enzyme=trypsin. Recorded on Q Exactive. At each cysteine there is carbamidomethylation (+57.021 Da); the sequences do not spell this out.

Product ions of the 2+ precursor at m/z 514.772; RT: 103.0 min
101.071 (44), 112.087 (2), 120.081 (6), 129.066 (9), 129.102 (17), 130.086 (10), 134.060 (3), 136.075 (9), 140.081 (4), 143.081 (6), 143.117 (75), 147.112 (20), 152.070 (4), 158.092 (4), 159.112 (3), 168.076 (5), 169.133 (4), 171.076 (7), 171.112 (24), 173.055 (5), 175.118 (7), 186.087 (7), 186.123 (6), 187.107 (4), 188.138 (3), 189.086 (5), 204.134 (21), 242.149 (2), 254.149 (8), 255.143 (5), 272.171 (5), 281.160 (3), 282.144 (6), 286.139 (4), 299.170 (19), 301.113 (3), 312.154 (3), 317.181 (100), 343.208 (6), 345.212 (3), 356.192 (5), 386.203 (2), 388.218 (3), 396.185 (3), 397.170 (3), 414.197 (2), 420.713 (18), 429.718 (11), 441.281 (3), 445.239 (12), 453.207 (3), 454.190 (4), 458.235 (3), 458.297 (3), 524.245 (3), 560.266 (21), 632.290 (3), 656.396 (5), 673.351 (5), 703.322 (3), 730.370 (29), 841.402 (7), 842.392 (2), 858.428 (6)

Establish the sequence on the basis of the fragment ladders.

The precursor m/z of 514.772 at charge 2+ translates to a neutral mass of 1027.529 Da.

y-ion series, C-terminus onward, starting at 19.018 (water plus a proton):
y1 147.112: +128.094 = K
y2 204.134: +57.022 = G
y3 317.181: +113.047 = P(+15.99)
y4 388.218: +71.037 = A
y5 445.239: +57.021 = G
y6 560.266: +115.027 = D
y7 673.351: +113.085 = L/I
y8 730.370: +57.019 = G
y9 858.428: +128.058 = Q
Spacing between the final y ion and MH+: 170.11 = possibly A + V, or G + L/I

b ladder, read from the N-terminal end, beginning with a proton (1.007):
b2 171.112: +170.105 = possibly A + V, or G + L/I
b3 299.170: +128.058 = Q
b4 356.192: +57.022 = G

Together the steps give [170.105]QGLDGAP[+15.9949]GK, with each open stretch written as its mass. L = Leu or Ile.

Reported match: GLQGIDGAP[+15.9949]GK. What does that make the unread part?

GL accounts for the 170.105 gap (calc. 170.106).
Calculated mass 1027.530 Da; observed 1027.529 Da.

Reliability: 90%
Fragment assignments:
m/z 317.181: y3
m/z 143.117: a2
m/z 101.071: imm Q
m/z 730.370: y8
m/z 171.112: b2
m/z 204.134: y2
m/z 560.266: y6
m/z 147.112: y1
m/z 299.170: b3
m/z 420.713: y9-18^2
m/z 129.102: y1-18
m/z 445.239: y5
m/z 429.718: y9^2
m/z 130.086: y1-17
m/z 129.066: GA internal
m/z 171.076: P[+15.9949]G internal
m/z 186.087: QG internal
m/z 841.402: y9-17
m/z 143.081: P[+15.9949]G-28 internal
m/z 858.428: y9
m/z 282.144: b3-17
m/z 186.123: y2-18
m/z 173.055: DG internal
m/z 356.192: b4
m/z 673.351: y7
m/z 187.107: y2-17
m/z 158.092: QG-28 internal
m/z 286.139: GID internal
m/z 281.160: b3-18
m/z 388.218: y4
m/z 414.197: QGID internal
m/z 242.149: LQ internal